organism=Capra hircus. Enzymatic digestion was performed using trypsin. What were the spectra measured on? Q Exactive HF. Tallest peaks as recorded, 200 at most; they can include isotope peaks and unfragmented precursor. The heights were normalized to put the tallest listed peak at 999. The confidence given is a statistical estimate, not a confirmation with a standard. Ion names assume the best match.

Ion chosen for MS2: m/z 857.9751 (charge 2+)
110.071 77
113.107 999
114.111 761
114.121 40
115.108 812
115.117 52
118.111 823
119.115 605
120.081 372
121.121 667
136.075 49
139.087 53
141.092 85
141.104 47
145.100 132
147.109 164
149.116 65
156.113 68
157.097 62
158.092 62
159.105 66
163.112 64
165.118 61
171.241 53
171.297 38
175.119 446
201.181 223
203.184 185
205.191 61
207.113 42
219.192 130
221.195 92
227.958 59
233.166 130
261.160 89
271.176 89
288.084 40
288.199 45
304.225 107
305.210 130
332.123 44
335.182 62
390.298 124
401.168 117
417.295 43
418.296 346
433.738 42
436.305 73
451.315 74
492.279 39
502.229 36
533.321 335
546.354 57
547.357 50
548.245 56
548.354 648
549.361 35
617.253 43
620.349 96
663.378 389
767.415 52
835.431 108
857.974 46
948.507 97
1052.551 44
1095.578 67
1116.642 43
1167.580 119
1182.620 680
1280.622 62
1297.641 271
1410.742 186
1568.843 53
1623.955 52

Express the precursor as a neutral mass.
The value is 1713.936 Da, the product of (m/z − 1.00728) and 2.

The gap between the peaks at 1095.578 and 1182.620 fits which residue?
Here the gap is 87.042, a match for serine (S) with its residue mass of 87.032.

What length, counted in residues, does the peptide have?
Residues: 12.

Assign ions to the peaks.
reporter ion (113.11), reporter ion (114.11), reporter ion (114.12), reporter ion (115.11), reporter ion (115.12), reporter ion (118.11), reporter ion (119.12), reporter ion (121.12), y1-NH3+ (158.09), y1+ (175.12), int(FL-CO) (233.17), int(FL) (261.16), y2-NH3+ (271.18), int(GDD) (288.08), y2+ (288.20), cleaved tag (305.21), a1+ (390.30), int(LGDD) (401.17), b1+ (418.30), b2+ (533.32), y4+ (548.35), y4+ isotope (549.36), b3+ (620.35), y5+ (663.38), b4+ (767.42), y7+ (835.43), y8+ (948.51), b7+ (1052.55), y9+ (1095.58), b8+ (1167.58), y10+ (1182.62), y11-NH3+ (1280.62), y11+ (1297.64)

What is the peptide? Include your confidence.
[iTRAQ8plex]-LN[Deamidated]SFLGDDIFLR
Match confidence: very likely, 90%

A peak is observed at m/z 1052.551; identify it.
The ion b7+ gives the peak at m/z 1052.551; it corresponds to the first 7 residues (LNSFLGD), charge 1+.